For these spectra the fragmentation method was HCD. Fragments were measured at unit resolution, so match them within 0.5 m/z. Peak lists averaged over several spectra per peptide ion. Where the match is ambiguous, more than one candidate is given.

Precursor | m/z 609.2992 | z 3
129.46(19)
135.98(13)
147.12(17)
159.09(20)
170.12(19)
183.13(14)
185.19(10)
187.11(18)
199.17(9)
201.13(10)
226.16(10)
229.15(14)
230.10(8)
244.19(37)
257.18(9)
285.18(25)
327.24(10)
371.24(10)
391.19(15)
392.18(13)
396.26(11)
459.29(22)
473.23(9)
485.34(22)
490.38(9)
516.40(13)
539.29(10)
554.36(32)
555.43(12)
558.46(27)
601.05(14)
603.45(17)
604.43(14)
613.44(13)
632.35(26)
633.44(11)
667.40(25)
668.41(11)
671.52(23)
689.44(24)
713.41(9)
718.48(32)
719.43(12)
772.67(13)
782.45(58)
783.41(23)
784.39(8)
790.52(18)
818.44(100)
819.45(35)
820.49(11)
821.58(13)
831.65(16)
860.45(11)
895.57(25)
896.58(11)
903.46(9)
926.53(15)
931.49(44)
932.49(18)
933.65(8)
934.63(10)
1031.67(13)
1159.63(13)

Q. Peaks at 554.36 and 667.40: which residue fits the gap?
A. The gap equals 113.04 and corresponds to leucine or isoleucine (L/I), which has a residue mass of 113.08.

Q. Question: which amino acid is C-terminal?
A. Lysine, symbol K.

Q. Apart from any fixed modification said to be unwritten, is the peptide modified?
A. Yes, this peptide has oxidation on M13.

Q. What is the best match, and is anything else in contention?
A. HFEAFGEILDLYM[Oxidation]PK (prob. 99%)

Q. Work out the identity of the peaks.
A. 147.12 (y1), 244.19 (y2), 391.19 (y3), 554.36 (y4), 667.40 (y5), 782.45 (y6), 895.57 (y7), 671.52 (y11++), 285.18 (b2), 485.34 (b4), 632.35 (b5), 689.44 (b6), 818.44 (b7), 931.49 (b8), 1159.63 (b10), 718.48 (b12++), 396.26 (b3-H2O), 831.65 (b14-H2O++), 257.18 (a2), 603.45 (parent-H2O+++), 555.43 (y4 iso1), 633.44 (b5 iso1), 668.41 (y5 iso1), 783.41 (y6 iso1), 819.45 (b7 iso1), 896.58 (y7 iso1), 932.49 (b8 iso1)

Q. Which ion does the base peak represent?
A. The identity of the m/z 818.44 peak is b7: the first 7 residues (HFEAFGE), charge 1+.

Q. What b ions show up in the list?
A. b2, b4, b5, b6, b7, b8, b10 and b12.